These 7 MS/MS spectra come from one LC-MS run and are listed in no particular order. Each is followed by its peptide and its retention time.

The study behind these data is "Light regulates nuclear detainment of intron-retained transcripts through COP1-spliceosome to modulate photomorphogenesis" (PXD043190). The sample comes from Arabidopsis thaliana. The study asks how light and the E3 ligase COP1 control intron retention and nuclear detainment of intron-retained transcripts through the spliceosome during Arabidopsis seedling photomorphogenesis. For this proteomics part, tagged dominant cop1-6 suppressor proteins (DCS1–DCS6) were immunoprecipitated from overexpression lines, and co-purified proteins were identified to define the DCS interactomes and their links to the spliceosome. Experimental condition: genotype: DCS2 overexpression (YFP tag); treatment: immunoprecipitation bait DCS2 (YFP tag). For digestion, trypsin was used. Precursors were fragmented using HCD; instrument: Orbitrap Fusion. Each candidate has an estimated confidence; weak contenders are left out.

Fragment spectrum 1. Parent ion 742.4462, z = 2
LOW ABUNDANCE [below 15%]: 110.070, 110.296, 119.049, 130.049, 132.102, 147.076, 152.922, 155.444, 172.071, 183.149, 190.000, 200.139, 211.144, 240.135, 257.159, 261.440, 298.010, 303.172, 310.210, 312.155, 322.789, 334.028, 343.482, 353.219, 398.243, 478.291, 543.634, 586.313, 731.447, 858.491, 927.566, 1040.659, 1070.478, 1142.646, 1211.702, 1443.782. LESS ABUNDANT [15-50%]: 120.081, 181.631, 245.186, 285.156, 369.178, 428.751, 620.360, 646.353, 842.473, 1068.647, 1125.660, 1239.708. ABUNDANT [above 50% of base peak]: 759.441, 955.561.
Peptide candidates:
1. LPPGPSPLPVIGNLL | very high, 98%
Ions assigned: {"y1": 132.102, "internal GN": 172.071, "a2": 183.149, "b2": 211.144, "y2": 245.186, "internal IGN": 285.156, "internal LPV": 310.210, "b7": 646.353, "a8": 731.447, "b8": 759.441, "a10": 927.566, "b10": 955.561, "b11": 1068.647, "b12": 1125.660, "b13": 1239.708}
Recorded at 118.1 min

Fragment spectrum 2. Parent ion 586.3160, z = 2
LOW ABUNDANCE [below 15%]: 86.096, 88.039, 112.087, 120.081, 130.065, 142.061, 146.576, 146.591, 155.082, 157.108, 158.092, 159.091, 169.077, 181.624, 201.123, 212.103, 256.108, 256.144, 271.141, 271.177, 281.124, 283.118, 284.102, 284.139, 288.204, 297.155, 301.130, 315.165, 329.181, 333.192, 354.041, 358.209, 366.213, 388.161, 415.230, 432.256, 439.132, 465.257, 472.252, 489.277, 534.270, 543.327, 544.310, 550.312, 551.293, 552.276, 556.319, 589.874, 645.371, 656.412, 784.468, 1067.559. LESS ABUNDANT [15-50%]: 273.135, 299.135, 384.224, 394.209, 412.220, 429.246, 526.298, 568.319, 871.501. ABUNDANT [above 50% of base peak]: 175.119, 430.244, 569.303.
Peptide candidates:
1. NWSGALLPWK | very high, 99%
Ions assigned: {"immonium L/I": 86.096, "immonium W": 159.091, "a2": 273.135, "b2-H2O": 283.118, "b2-NH3": 284.102, "b2": 301.130, "internal SGAL": 329.181, "y2": 333.192, "y7-NH3^2": 384.224, "b3": 388.161, "y3": 430.244, "y4-NH3": 526.298, "y4": 543.327, "y5": 656.412, "y7": 784.468, "y8": 871.501}
Recorded at 95.2 min

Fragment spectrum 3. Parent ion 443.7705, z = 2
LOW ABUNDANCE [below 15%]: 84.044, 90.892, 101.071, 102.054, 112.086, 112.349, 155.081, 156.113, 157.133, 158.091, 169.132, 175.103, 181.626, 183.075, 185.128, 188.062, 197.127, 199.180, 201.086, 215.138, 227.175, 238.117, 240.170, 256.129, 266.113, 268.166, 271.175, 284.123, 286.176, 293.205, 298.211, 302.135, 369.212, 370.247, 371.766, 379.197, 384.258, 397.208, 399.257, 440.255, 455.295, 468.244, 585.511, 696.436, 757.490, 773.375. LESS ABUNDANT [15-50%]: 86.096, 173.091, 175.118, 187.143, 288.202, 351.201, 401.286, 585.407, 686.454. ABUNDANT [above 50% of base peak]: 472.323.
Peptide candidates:
1. EATLALLR | very high, 99%
Ions assigned: {"immonium E-H2O": 84.044, "immonium L/I": 86.096, "a1": 102.054, "immonium R-NH3": 112.086, "internal LA-CO": 157.133, "y1-NH3": 158.091, "a2": 173.091, "y1": 175.118, "b2-H2O": 183.075, "internal LA": 185.128, "internal TL-CO": 187.143, "internal TL-H2O": 197.127, "internal LL-CO": 199.180, "b2": 201.086, "internal TL": 215.138, "internal LL": 227.175, "internal ATL-H2O": 268.166, "y2-NH3": 271.175, "b3-H2O": 284.123, "internal ATL": 286.176, "y2": 288.202, "y5^2": 293.205, "internal LAL": 298.211, "b3": 302.135, "y7-H2O^2": 370.247, "y3-NH3": 384.258, "b4-H2O": 397.208, "internal TLAL": 399.257, "y3": 401.286, "y4-NH3": 455.295, "b5-H2O": 468.244, "y4": 472.323, "y5": 585.407, "y6": 686.454, "y7": 757.490}
Recorded at 62.1 min

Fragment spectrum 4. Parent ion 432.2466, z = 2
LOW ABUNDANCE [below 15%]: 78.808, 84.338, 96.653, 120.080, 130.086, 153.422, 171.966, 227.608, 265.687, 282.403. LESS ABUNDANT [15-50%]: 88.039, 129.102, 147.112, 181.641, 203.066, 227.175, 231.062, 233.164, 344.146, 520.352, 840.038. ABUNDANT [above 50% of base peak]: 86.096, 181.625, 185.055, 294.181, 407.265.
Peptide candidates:
1. DDLILFK | very high, 98%
Ions assigned: {"immonium L/I": 86.096, "a1": 88.039, "immonium F": 120.080, "y1-H2O": 129.102, "y1-NH3": 130.086, "y1": 147.112, "a2": 203.066, "internal LI": 227.175, "b2": 231.062, "y2": 294.181, "b3": 344.146, "y3": 407.265, "y4": 520.352}
Recorded at 83.2 min

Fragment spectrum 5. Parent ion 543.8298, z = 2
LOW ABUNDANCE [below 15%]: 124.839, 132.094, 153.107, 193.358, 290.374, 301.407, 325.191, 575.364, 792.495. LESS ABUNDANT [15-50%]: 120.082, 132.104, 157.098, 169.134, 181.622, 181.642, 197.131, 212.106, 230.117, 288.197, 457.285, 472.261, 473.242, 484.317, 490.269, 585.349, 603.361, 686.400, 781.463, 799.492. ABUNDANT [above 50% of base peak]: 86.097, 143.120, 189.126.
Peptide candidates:
1. QTIFLPVVGL | very high, 99%
Ions assigned: {"immonium L/I": 86.097, "immonium F": 120.082, "y1": 132.104, "internal VG": 157.098, "internal PV-CO": 169.134, "y2": 189.126, "internal PV": 197.131, "b2-H2O": 212.106, "b2": 230.117, "y3": 288.197, "b3-H2O": 325.191, "internal FLPV": 457.285, "b4-H2O": 472.261, "b4-NH3": 473.242, "y5": 484.317, "b4": 490.269, "a5": 575.364, "b5-H2O": 585.349, "b5": 603.361, "b7-H2O": 781.463, "b7": 799.492}
Recorded at 115.9 min

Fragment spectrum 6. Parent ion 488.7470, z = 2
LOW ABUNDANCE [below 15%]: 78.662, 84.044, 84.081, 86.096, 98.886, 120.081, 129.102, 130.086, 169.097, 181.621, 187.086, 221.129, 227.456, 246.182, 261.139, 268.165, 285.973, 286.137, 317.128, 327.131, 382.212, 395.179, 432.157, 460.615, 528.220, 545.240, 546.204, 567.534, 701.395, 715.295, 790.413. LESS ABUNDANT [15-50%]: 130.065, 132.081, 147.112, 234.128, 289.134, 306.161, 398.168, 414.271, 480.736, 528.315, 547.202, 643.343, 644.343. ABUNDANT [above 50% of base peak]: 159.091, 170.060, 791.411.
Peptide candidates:
1. WFDNPAVK | very high, 99%
Ions assigned: {"immonium K-NH3": 84.081, "immonium F": 120.081, "y1-H2O": 129.102, "y1-NH3": 130.086, "y1": 147.112, "immonium W": 159.091, "y2": 246.182, "internal PAV": 268.165, "a2": 306.161, "internal DNP": 327.131, "internal NPAV": 382.212, "internal DNPA": 398.168, "y4": 414.271, "y5": 528.315, "b4-NH3": 546.204, "y6": 643.343, "y7": 790.413}
Recorded at 54.0 min

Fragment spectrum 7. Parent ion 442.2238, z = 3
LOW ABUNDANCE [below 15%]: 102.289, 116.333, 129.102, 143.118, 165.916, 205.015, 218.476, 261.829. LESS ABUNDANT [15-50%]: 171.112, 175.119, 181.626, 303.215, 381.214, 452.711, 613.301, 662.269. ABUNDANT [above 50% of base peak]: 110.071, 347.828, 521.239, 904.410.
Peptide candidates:
1. VAIHGGKDQEDR | very high, 99%
Ions assigned: {"immonium H": 110.071, "a2": 143.118, "b2": 171.112, "y1": 175.119, "y9^3": 347.828, "y8^2": 452.711, "y9^2": 521.239, "y11^2": 613.301, "y5": 662.269, "y8": 904.410}
Recorded at 13.9 min